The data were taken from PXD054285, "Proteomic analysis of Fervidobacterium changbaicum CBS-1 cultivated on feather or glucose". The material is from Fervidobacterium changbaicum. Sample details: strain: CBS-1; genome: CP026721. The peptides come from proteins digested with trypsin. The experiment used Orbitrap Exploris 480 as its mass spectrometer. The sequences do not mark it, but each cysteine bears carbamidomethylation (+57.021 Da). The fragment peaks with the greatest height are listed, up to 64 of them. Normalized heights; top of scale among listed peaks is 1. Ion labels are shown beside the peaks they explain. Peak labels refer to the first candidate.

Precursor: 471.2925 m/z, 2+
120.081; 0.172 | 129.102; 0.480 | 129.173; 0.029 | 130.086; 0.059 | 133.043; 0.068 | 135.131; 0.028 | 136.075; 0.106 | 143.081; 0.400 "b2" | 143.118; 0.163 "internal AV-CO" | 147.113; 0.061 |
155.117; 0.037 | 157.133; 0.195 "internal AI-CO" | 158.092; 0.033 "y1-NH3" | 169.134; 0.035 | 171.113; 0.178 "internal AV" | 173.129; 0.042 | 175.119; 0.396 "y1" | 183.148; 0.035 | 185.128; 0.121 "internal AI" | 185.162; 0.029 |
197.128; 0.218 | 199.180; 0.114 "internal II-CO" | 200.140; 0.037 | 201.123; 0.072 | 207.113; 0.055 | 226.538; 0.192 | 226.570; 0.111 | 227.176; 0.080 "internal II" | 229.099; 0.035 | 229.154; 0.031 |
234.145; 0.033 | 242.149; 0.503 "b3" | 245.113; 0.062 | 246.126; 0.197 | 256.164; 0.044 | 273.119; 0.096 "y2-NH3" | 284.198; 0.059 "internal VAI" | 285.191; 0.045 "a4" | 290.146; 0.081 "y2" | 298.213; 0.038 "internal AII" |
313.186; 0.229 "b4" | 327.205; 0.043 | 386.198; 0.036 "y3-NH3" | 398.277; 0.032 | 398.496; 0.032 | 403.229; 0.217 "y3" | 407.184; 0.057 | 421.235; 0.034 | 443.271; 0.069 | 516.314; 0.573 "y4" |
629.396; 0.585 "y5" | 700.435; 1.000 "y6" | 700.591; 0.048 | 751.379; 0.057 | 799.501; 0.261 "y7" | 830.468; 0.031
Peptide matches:
- AAVAIILDR 99%
Mods: none
Molecular formula: C42H76N12O12
Calculated mass: 940.5706 Da
Mass error: -0.1 ppm
Bonds covered: 7 of 8
Source protein: RNA methyltransferase (CBS1_01375, A0ABX5QQ10)
Neutral mass: 940.570 Da
Order not fixed by the main ion series: none